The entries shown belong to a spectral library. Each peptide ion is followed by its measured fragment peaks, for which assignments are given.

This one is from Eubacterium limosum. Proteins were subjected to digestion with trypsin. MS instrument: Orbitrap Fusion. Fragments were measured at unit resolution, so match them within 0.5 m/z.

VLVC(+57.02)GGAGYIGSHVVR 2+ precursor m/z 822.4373
1) 239.4   5
2) 267.4   4
3) 312.3   9 b3
4) 317.0   10
5) 355.0   7
6) 359.2   12
7) 373.3   21 y3
8) 376.3   8
9) 426.4   8
10) 444.3   12 a4
11) 445.4   8
12) 458.2   15
13) 460.5   10
14) 498.9   6
15) 510.3   23 y4
16) 513.4   12
17) 558.3   7
18) 569.2   13
19) 583.3   8
20) 586.4   12 b6
21) 591.3   11
22) 594.4   24
23) 597.3   8 y5
24) 611.9   20
25) 632.3   8
26) 636.6   16 b13^2
27) 640.8   7
28) 643.3   5
29) 649.2   23
30) 654.3   100 y6
31) 655.4   22 y6+i
32) 658.5   12
33) 666.8   42 y13^2
34) 667.6   42
35) 672.4   7
36) 677.6   19
37) 686.7   6
38) 693.3   17
39) 702.5   7
40) 703.9   8
41) 707.4   7 y14-H2O^2
42) 714.1   12
43) 716.8   73 y14^2
44) 717.7   8
45) 747.2   8
46) 756.2   10
47) 767.5   68 y7
48) 770.4   5
49) 773.1   7 y15^2
50) 778.1   19
51) 779.7   15
52) 787.4   20
53) 788.1   13
54) 790.5   10
55) 805.0   5
56) 806.5   17
57) 810.2   13
58) 811.0   17
59) 813.1   41 p-H2O^2
60) 814.0   55
61) 832.7   12
62) 877.8   23
63) 878.9   5
64) 922.5   9
65) 944.5   6
66) 973.4   15
67) 987.6   68 y9
68) 988.7   17 y9+i
69) 989.5   10
70) 993.0   13
71) 1016.7   11
72) 1030.6   17
73) 1040.7   7 y10-H2O
74) 1053.8   21
75) 1059.0   7
76) 1110.9   19
77) 1115.6   7 y11
78) 1116.8   12
79) 1117.9   10
80) 1168.7   5
81) 1172.7   60 y12
82) 1173.5   54 y12+i
83) 1227.0   4
84) 1332.8   7 y13
85) 1333.8   9
86) 1340.7   8
87) 1353.6   6
88) 1469.8   6 b15
89) 1480.5   8
Match probability: 99%